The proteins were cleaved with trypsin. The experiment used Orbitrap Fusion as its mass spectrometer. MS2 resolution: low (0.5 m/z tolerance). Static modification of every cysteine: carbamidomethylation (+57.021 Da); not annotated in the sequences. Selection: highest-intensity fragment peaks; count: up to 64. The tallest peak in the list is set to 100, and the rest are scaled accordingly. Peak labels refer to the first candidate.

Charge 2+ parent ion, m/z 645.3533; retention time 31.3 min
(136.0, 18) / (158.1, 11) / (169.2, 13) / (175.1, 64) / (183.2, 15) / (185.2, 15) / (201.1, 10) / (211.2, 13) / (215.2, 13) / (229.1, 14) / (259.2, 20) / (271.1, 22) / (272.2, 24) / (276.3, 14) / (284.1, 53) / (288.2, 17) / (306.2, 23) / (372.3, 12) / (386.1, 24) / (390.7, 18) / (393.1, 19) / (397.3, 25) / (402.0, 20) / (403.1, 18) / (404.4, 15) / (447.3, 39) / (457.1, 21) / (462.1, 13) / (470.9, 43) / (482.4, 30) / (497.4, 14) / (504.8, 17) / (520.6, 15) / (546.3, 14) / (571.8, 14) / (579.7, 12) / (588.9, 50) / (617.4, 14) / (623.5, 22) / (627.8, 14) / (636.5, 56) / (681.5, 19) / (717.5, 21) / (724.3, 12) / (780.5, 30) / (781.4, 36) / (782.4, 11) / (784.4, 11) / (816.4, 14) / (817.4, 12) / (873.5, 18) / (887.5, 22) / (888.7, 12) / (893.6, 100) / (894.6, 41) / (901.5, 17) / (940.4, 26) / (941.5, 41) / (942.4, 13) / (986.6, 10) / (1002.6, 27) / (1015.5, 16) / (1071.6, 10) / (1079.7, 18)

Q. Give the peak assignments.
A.
- 175.1: y1
- 276.3: y2
- 717.5: y6
- 816.4: y7
- 887.5: y8
- 1002.6: y9
- 288.2: b2
- 403.1: b3
- 901.5: b8
- 158.1: y1-17
- 271.1: b2-17
- 386.1: b3-17
- 784.4: b7-18
- 873.5: a8
- 636.5: precursor-18^2
- 888.7: y8 M+1

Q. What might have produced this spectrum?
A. MRDAVQTVITR
Match confidence: firm, 99%
Competing matches: none

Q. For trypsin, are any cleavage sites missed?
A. 1; cleavage was missed after R2.